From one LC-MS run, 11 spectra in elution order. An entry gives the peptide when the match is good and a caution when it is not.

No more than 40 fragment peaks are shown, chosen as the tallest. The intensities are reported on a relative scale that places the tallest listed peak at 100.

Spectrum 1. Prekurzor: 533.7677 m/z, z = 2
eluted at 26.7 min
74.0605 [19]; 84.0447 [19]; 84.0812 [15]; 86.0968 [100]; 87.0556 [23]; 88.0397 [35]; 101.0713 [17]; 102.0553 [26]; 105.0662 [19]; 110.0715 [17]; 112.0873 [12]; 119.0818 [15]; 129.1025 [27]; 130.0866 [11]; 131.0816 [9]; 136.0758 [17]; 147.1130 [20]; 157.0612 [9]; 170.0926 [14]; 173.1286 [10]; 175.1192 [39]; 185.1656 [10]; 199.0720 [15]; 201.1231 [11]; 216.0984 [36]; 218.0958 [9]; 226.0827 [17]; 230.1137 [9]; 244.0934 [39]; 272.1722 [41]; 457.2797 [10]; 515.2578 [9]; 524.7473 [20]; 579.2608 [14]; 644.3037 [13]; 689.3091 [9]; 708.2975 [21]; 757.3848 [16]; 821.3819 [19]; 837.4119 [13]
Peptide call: TQDALYEAR
Confidence: weak
Ions assigned: y(1)+ 175.1192; y(7)+ 837.4119; b(2)+ 230.1137; b(7)+ 821.3819; a(1)+ 74.0605; prec-H2O++ 524.7473; imm(E-H2O) 84.0447; imm(L/I) 86.0968; imm(D) 88.0397; imm(Q) 101.0713; imm(E) 102.0553; imm(R-NH3) 112.0873; imm(Y) 136.0758

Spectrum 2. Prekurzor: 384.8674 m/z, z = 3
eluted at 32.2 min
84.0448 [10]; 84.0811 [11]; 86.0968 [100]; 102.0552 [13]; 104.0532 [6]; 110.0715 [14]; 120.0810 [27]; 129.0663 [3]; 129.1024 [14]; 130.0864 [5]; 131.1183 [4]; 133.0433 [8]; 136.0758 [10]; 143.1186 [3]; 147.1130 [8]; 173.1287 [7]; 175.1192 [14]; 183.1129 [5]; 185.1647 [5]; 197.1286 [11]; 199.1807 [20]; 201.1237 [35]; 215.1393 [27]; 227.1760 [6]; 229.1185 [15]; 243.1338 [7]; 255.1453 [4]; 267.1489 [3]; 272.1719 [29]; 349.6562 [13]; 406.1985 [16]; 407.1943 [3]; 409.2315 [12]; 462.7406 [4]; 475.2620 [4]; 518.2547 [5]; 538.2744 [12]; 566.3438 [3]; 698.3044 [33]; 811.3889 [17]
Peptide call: VEILC[Carbamidomethyl]EHPR
Confidence: very strong
Mods: carbamidomethylation on C5
From protein: Galectin-related protein (Lgalsl, Q8VED9)
Species: Mus musculus
Order taken from the database: V1-E2
Ions assigned: y(1)+ 175.1192; y(2)+ 272.1719; y(3)+ 409.2315; y(4)+ 538.2744; y(5)+ 698.3044; y(5)++ 349.6562; y(6)+ 811.3889; y(6)++ 406.1985; y(7)++ 462.7406; b(2)+ 229.1185; y(2)-NH3+ 255.1453; y(8)-H2O++ 518.2547; a(2)+ 201.1237; internal IL-CO 199.1807; internal EI-CO 215.1393; internal IL 227.1760; internal EI 243.1338; imm(E-H2O) 84.0448; imm(L/I) 86.0968; imm(E) 102.0552; imm(H) 110.0715; imm(C(cam)) 133.0433

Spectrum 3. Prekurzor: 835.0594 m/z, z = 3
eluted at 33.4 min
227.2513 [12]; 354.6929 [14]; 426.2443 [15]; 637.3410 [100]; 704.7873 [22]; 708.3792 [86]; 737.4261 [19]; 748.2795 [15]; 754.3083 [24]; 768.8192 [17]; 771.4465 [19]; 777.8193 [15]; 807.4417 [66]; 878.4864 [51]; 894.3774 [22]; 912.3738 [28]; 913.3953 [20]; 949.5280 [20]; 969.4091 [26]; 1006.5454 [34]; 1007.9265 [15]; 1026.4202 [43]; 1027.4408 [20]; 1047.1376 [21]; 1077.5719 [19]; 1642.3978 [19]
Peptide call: HGEASSANSAGGPTSDAGAAVAPNPGPR
Confidence: strong
Mods: none
From protein: Transmembrane and coiled-coil domains protein 2 (Tmcc2, Q80W04)
Species: Mus musculus
Order taken from the database: H1-N8, S9-A10, P13-D16, P23-N24, P25-R28
Ions assigned: y(4)+ 426.2443; y(6)+ 637.3410; y(7)+ 708.3792; y(7)++ 354.6929; y(8)+ 807.4417; y(9)+ 878.4864; y(10)+ 949.5280; y(11)+ 1006.5454; y(12)+ 1077.5719; b(8)+ 754.3083; b(10)+ 912.3738; b(11)+ 969.4091; b(12)+ 1026.4202; b(18)++ 777.8193; b(10)-H2O+ 894.3774; b(16)-H2O++ 704.7873; b(18)-H2O++ 768.8192

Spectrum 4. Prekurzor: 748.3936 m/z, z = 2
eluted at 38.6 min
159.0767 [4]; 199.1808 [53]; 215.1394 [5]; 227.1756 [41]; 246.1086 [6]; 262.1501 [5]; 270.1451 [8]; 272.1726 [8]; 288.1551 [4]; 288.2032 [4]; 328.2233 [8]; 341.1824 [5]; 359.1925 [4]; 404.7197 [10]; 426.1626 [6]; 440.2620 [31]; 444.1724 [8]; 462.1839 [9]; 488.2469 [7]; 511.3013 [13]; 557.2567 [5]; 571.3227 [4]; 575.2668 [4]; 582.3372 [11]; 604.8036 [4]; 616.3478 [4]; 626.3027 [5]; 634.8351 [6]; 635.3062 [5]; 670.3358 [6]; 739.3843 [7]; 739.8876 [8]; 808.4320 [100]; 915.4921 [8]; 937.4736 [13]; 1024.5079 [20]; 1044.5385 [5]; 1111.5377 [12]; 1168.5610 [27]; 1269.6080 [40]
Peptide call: ILTGSSEPEAAPAPR
Confidence: very strong
Mods: none
From protein: ProSAAS (Pcsk1n, Q9QXV0)
Species: Mus musculus
Order taken from the database: P8-E9, P12-A13, P14-R15
Ions assigned: y(2)+ 272.1726; y(4)+ 440.2620; y(5)+ 511.3013; y(6)+ 582.3372; y(8)+ 808.4320; y(8)++ 404.7197; y(9)+ 937.4736; y(10)+ 1024.5079; y(11)+ 1111.5377; y(12)+ 1168.5610; y(13)+ 1269.6080; y(13)++ 635.3062; b(2)+ 227.1756; b(3)+ 328.2233; y(13)-H2O++ 626.3027; b(7)-H2O+ 670.3358; a(2)+ 199.1808; prec-H2O++ 739.3843; internal TG 159.0767; internal LT 215.1394; internal TGS 246.1086; internal LTGS 359.1925; prec-H2O++ M+1 739.8876

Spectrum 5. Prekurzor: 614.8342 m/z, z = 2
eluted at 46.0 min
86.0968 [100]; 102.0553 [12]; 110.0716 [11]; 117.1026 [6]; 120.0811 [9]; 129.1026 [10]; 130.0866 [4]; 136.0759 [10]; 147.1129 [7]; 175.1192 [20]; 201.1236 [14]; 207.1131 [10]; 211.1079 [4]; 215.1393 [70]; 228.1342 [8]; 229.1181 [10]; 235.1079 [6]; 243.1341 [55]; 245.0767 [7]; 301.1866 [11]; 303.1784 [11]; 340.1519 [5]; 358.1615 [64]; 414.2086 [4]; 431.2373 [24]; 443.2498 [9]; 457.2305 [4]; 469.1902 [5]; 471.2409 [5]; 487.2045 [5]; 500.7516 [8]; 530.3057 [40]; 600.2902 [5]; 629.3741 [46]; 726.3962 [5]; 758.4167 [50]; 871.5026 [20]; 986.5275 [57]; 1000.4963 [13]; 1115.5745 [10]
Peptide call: LEDLEVVQQR
Confidence: very strong
Mods: none
From protein: Spectrin beta chain (Sptbn2, Q68FG2)
Species: Mus musculus
Order taken from the database: none
Ions assigned: y(1)+ 175.1192; y(2)+ 303.1784; y(3)+ 431.2373; y(4)+ 530.3057; y(5)+ 629.3741; y(6)+ 758.4167; y(7)+ 871.5026; y(8)+ 986.5275; y(9)+ 1115.5745; b(2)+ 243.1341; b(3)+ 358.1615; b(4)+ 471.2409; b(5)+ 600.2902; y(3)-NH3+ 414.2086; b(3)-H2O+ 340.1519; a(2)+ 215.1393; a(4)+ 443.2498; internal DL-CO 201.1236; internal VQ 228.1342; internal DL 229.1181; internal ED 245.0767; internal DLEV 457.2305; internal EDLE 487.2045; imm(L/I) 86.0968; imm(E) 102.0553

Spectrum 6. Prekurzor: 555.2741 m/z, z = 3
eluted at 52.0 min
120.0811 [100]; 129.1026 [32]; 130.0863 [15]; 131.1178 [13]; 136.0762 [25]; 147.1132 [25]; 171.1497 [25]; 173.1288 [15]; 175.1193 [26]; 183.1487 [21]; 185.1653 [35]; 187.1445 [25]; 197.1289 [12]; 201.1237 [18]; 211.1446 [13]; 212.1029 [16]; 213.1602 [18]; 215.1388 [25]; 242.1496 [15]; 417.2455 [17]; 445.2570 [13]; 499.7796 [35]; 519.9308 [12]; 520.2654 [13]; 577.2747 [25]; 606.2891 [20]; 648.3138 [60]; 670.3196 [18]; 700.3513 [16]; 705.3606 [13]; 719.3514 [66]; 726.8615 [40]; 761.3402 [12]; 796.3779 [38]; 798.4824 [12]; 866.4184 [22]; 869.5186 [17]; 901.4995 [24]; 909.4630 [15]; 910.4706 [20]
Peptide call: LTTEEKPC[Carbamidomethyl]KC[Carbamidomethyl]EIR
Confidence: strong
Mods: carbamidomethylation on C8 and carbamidomethylation on C10
From protein: Zinc finger protein 457 (Zfp457, A0A286YD11)
Species: Mus musculus
Order taken from the database: L1-T2, T3-K9, E11-I12
Ions assigned: y(1)+ 175.1193; y(3)+ 417.2455; y(4)+ 577.2747; b(2)+ 215.1388; b(2)-H2O+ 197.1289; a(2)+ 187.1445

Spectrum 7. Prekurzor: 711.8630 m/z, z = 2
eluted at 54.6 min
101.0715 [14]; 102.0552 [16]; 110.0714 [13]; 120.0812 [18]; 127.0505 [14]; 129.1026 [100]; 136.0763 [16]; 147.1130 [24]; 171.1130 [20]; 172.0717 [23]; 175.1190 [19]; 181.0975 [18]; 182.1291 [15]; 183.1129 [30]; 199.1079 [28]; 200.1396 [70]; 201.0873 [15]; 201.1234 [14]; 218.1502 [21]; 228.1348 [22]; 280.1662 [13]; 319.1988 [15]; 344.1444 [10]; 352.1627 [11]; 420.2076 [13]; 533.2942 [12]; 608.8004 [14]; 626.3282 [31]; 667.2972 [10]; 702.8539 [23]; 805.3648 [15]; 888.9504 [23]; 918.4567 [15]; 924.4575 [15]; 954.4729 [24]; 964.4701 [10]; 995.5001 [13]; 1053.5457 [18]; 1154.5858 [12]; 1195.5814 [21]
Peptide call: QVAEAYEVLSDAK
Confidence: very strong
Mods: none
From protein: DnaJ homolog subfamily B member 6 (Dnajb6, O54946)
Species: Mus musculus
Order taken from the database: Q1-V2, A3-E4, Y6-V8, S10-D11
Ions assigned: y(1)+ 147.1130; y(2)+ 218.1502; y(4)+ 420.2076; y(5)+ 533.2942; y(8)+ 924.4575; y(9)+ 995.5001; y(11)+ 1195.5814; b(2)+ 228.1348; y(1)-H2O+ 129.1026; y(2)-NH3+ 201.1234; a(1)+ 101.0715; a(2)+ 200.1396; prec-H2O++ 702.8539; imm(E) 102.0552; imm(Y) 136.0763

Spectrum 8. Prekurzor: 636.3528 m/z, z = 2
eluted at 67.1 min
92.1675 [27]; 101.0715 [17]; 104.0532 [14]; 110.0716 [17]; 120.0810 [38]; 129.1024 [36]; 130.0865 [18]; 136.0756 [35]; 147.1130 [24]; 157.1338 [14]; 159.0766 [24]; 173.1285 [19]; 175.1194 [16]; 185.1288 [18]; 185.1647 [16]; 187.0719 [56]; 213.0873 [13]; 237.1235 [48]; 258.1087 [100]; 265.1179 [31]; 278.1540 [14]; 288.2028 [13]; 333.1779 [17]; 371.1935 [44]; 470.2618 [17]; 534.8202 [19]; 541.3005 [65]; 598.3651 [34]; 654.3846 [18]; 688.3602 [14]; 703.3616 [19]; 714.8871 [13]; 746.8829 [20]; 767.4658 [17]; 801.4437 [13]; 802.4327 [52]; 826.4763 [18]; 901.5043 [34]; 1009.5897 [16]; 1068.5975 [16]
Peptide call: DAALVVAEAVADK
Confidence: very strong
Mods: none
From protein: Ran GTPase-activating protein 1 (Rangap1, P46061)
Species: Mus musculus
Order taken from the database: D1-A2, A7-V10, A11-D12
Ions assigned: y(1)+ 147.1130; y(3)+ 333.1779; y(7)+ 703.3616; y(8)+ 802.4327; y(9)+ 901.5043; b(2)+ 187.0719; b(3)+ 258.1087; b(4)+ 371.1935; b(5)+ 470.2618; y(1)-H2O+ 129.1024; y(1)-NH3+ 130.0865; y(11)-NH3+ 1068.5975; a(2)+ 159.0766

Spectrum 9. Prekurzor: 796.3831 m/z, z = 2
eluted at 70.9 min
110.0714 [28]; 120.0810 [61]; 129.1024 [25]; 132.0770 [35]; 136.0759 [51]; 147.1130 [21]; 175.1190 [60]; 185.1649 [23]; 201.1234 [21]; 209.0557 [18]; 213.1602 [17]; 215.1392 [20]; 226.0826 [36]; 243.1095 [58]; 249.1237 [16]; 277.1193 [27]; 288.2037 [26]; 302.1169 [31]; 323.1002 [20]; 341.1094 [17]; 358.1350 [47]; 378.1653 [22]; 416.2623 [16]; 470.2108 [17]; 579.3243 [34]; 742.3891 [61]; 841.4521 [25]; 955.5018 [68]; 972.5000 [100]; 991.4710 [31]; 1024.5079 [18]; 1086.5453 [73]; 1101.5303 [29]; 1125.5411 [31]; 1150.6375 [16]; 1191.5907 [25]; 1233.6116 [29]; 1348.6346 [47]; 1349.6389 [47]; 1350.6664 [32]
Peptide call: NQDFMNVYYQIR picked at isotope +1
Confidence: strong
Mods: none
Order taken from the database: N1-Q2
Ions assigned: y(1)+ 175.1190; y(2)+ 288.2037; y(3)+ 416.2623; y(4)+ 579.3243; y(5)+ 742.3891; y(6)+ 841.4521; y(7)+ 955.5018; y(8)+ 1086.5453; y(9)+ 1233.6116; y(10)+ 1348.6346; b(2)+ 243.1095; b(3)+ 358.1350; b(2)-NH3+ 226.0826; b(3)-NH3+ 341.1094; imm(F) 120.0810; imm(Y) 136.0759; y(10)+ M+1 1349.6389

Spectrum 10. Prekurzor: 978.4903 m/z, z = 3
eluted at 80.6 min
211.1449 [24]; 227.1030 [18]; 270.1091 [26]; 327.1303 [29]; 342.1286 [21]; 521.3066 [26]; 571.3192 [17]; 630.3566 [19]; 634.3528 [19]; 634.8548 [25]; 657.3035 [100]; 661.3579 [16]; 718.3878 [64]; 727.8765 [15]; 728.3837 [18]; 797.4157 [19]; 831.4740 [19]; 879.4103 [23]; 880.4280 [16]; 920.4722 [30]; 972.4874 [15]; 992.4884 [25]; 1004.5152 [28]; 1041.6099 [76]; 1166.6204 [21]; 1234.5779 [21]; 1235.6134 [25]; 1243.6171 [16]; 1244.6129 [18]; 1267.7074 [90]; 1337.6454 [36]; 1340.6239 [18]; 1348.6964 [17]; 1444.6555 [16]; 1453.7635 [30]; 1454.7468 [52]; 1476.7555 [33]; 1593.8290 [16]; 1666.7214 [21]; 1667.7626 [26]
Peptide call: GC[Carbamidomethyl]HNSPLLLC[Carbamidomethyl]TSGPGDPEPLLGTVSQAR
Confidence: strong
Mods: carbamidomethylation on C2 and carbamidomethylation on C10
From protein: Serine/threonine-protein kinase SIK3 (Sik3, Q6P4S6)
Species: Mus musculus
Order taken from the database: G1-P6, C10-S12, G13-D16, P17-E18, P19-L20, T23-R28
Ions assigned: y(6)+ 661.3579; y(7)+ 718.3878; y(8)+ 831.4740; y(10)+ 1041.6099; y(10)++ 521.3066; y(12)+ 1267.7074; y(12)++ 634.3528; y(16)+ 1593.8290; y(16)++ 797.4157; b(6)++ 327.1303; b(8)+ 879.4103; b(9)+ 992.4884; b(12)+ 1340.6239; b(16)+ 1666.7214; prec-H2O+++ 972.4874; internal PL 211.1449; internal PE 227.1030; internal PGD 270.1091; internal DPE 342.1286; y(12)++ M+1 634.8548

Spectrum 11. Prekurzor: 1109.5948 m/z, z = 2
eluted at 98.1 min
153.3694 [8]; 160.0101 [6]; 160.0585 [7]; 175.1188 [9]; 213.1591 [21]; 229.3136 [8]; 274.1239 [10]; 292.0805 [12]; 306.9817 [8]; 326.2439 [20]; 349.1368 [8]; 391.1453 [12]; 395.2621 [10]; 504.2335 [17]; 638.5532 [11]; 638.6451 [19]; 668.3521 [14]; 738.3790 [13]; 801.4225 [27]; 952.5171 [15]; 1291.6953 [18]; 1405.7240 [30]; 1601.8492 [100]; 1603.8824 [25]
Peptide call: VLIC[Carbamidomethyl]MPVGGPELTLASYAAQK
Confidence: strong
Mods: carbamidomethylation on C4
From protein: Phosphatase and actin regulator 1 (Phactr1, Q2M3X8)
Species: Mus musculus
Order taken from the database: V1-L2, C4-M5, P6-V7, P10-L12, T13-L14, A15-K21
Ions assigned: y(7)+ 738.3790; y(9)+ 952.5171; y(12)+ 1291.6953; y(14)+ 1405.7240; y(16)+ 1601.8492; y(16)++ 801.4225; b(2)+ 213.1591; b(3)+ 326.2439; internal IC[Carbamidomethyl] 274.1239; internal C[Carbamidomethyl]M 292.0805

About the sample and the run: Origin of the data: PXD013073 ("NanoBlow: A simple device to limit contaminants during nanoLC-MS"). Sample organism: Mus musculus. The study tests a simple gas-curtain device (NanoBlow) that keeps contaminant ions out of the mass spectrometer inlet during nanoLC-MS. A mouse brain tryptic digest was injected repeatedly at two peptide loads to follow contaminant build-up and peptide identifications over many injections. Sample details: material: brain tryptic digest; dose: 100 ng peptide injected. Protease for the digest: trypsin. Instrument = Q Exactive; fragmentation = HCD.